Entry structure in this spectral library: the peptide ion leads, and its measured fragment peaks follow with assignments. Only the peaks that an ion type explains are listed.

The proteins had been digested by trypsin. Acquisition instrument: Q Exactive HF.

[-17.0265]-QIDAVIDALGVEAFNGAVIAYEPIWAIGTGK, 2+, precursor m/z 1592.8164
peak 340.151 12 b3
peak 344.191 4 y4-H2O
peak 362.204 22 y4
peak 383.193 13 a4
peak 411.189 59 b4
peak 468.260 11 internal PIWA
peak 475.288 6 y5
peak 482.262 17 a5
peak 510.257 100 b5
peak 546.325 17 y6
peak 581.347 5 internal PIWAI
peak 623.338 37 b6
peak 732.404 22 y7
peak 738.370 30 b7
peak 809.407 46 b8
peak 922.484 19 b9
peak 942.538 47 y9
peak 979.504 18 b10
peak 1071.573 14 y10
peak 1078.563 10 b11
peak 1234.639 13 y11
peak 1305.691 21 y12
peak 1418.753 16 y13
peak 1517.809 4 y14
peak 1596.777 4 b16
peak 1759.937 5 y17
peak 2107.082 6 y20
Conf.: very likely, 90%

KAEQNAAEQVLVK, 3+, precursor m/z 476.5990
peak 101.071 32 imm Q
peak 102.055 31 imm E
peak 129.103 100 y1-H2O
peak 130.087 46 y1-NH3
peak 147.113 71 y1
peak 185.165 19 internal VL-CO
peak 200.139 20 b2
peak 201.088 19 internal AE
peak 213.159 14 internal VL
peak 228.135 13 internal QV
peak 240.098 33 internal EQ-H2O
peak 246.182 35 y2
peak 258.109 31 internal EQ
peak 286.145 18 b5++
peak 311.172 21 b3-H2O
peak 321.664 12 b6++
peak 329.145 33 internal AEQ
peak 339.167 24 internal EQV-H2O
peak 341.220 22 internal QVL
peak 357.175 19 internal EQV
peak 359.266 33 y3
peak 428.214 19 internal AEQV
peak 440.217 23 b4-NH3
peak 457.242 31 b4
peak 458.333 20 y4
peak 470.266 15 internal EQVL
peak 554.259 57 b5-NH3
peak 569.362 14 y5-NH3
peak 571.285 64 b5
peak 586.396 17 y5
peak 625.298 25 b6-NH3
peak 642.323 29 b6
peak 696.335 16 b7-NH3
peak 713.357 11 b7
peak 715.437 57 y6
peak 786.474 45 y7
Conf.: near certain, 99%